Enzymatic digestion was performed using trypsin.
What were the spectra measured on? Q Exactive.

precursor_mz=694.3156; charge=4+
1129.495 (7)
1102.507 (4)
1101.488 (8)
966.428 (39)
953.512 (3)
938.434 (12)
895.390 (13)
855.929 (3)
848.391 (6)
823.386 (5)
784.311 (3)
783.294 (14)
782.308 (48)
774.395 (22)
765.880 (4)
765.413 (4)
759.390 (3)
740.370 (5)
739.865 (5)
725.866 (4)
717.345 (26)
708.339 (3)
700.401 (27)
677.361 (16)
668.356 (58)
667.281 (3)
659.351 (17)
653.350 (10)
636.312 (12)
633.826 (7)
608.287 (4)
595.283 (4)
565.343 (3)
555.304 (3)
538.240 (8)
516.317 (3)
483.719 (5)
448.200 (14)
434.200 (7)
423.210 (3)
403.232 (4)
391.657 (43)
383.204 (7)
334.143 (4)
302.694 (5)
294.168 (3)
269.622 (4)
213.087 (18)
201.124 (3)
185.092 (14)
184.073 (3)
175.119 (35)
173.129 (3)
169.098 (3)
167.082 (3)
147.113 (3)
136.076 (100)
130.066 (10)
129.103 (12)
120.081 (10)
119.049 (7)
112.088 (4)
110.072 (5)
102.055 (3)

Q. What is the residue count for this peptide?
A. Length: 23 residues.

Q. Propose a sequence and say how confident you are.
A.
1. RHEDEDLAYPDPERPSS[Phospho]PSLLDR (good)
2. RHEDEDLAYPDPERPS[Phospho]SPSLLDR (speculative)

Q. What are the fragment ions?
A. y(1) +R at 175.119; y(3) +LD at 403.232; y(4) +L at 516.317; y(6) +PS at 700.401; y(7)++ +S[Phospho] at 434.200; y(12)++ at 717.345; y(14)++ +PD at 823.386; b(2) +RH at 294.168; b(3) +E at 423.210; b(4) +D at 538.240; b(4)++ at 269.622; b(5) +E at 667.281; b(5)++ at 334.143; b(6) +D at 782.308; b(6)++ at 391.657; b(7) +L at 895.390; b(7)++ at 448.200; b(8) +A at 966.428; b(8)++ at 483.719; b(9) +Y at 1129.495; y(9)-H3PO4 at 953.512; y(10)-H3PO4++ at 555.304; y(10)-H2O++ at 595.283; y(12)-H3PO4++ at 668.356; y(12)-H2O++ at 708.339; y(13)-H3PO4++ at 725.866; y(14)-H3PO4++ at 774.395; y(15)-H3PO4++ at 855.929; a(8) at 938.434; PS-H2O internal at 167.082; SL-CO internal at 173.129; PS internal at 185.092; SL internal at 201.124; PD internal at 213.087; PER internal at 383.204; E immonium at 102.055; H immonium at 110.072; R-NH3 immonium at 112.088; Y immonium at 136.076

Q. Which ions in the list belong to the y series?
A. y1, y3, y4, y6, y7, y12 and y14.